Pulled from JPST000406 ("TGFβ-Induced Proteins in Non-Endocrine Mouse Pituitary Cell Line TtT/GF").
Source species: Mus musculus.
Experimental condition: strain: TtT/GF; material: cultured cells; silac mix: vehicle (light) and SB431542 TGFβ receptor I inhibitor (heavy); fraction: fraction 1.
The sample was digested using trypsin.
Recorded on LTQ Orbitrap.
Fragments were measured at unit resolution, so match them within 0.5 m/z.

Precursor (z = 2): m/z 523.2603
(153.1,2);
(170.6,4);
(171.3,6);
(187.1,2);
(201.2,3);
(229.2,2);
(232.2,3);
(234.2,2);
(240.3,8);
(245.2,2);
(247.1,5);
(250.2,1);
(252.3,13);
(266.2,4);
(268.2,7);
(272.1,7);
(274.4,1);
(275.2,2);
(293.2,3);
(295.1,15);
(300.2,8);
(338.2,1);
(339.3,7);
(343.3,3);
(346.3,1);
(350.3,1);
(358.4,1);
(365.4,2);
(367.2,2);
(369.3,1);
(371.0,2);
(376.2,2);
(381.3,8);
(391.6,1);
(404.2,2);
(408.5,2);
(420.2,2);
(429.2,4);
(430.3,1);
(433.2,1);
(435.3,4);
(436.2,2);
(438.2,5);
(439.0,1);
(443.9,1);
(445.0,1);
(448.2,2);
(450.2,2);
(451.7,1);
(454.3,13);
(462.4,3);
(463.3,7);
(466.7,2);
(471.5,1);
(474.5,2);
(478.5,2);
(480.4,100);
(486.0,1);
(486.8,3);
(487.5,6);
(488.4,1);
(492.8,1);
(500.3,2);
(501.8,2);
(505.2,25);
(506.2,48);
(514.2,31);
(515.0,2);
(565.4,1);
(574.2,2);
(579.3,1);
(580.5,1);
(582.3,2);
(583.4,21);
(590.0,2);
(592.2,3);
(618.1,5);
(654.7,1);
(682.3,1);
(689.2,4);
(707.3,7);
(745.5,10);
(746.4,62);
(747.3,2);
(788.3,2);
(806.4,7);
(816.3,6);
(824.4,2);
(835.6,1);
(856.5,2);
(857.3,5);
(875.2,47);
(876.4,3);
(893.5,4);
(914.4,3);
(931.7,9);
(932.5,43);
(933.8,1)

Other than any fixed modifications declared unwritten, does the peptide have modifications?
Yes. What should be reported: a heavy SILAC label on K9.

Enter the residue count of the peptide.
It has 9 residues.

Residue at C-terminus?
Lysine (K)

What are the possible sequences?
LGEYEDVSK[Label:13C(6)] - 99%

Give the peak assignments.
b2 (171.3); y2 (240.3); b3 (300.2); y3 (339.3); a4 (435.3); y4 (454.3); b4 (463.3); prec-H2O 2+ (514.2); b5-H2O (574.2); y5 (583.4); b5 (592.2); b6 (707.3); y6 (746.4); y6 isotope (747.3); b7 (806.4); y7-H2O (857.3); b8 (893.5); y8-H2O (914.4); y8 (932.5)

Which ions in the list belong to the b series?
b2, b3, b4, b5, b6, b7 and b8.

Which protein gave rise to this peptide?
Tubulin-folding cofactor B (Tbcb, Q9D1E6), residues 95 to 103.

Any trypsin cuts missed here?
Zero.

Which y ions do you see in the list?
y2, y3, y4, y5, y6 and y8.